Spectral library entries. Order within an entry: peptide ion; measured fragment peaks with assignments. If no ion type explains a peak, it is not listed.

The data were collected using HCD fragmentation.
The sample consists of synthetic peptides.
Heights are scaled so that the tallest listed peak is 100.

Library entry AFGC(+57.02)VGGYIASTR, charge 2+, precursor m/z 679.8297
• (120.081;17) = immonium F
• (133.043;7) = immonium C(cam)
• (175.119;4) = y1
• (190.065;4) = internal GC(+57.02)-CO
• (191.118;32) = a2
• (205.098;1) = internal FG
• (218.060;14) = internal GC(+57.02)
• (219.113;20) = b2
• (232.111;7) = internal C(+57.02)V-CO
• (260.106;2) = internal C(+57.02)V
• (276.134;8) = b3
• (276.167;2) = y2
• (278.114;1) = internal GGY
• (317.128;4) = internal GC(+57.02)V
• (363.199;8) = y3
• (365.128;7) = internal FGC(+57.02)
• (375.201;1) = y7-H2O++
• (391.197;1) = internal GGYI
• (408.170;6) = a4
• (416.230;4) = y4-H2O
• (417.208;2) = y4-NH3
• (434.236;15) = y4
• (436.161;7) = b4
• (507.239;3) = a5
• (535.233;1) = b5
• (542.268;1) = y10++
• (547.320;11) = y5
• (710.384;7) = y6
• (767.406;18) = y7
• (806.411;1) = y8-H2O
• (807.403;1) = y8-NH3
• (824.426;100) = y8
• (923.495;37) = y9
• (1083.526;6) = y10
• (1140.547;26) = y11
P(correct): 99%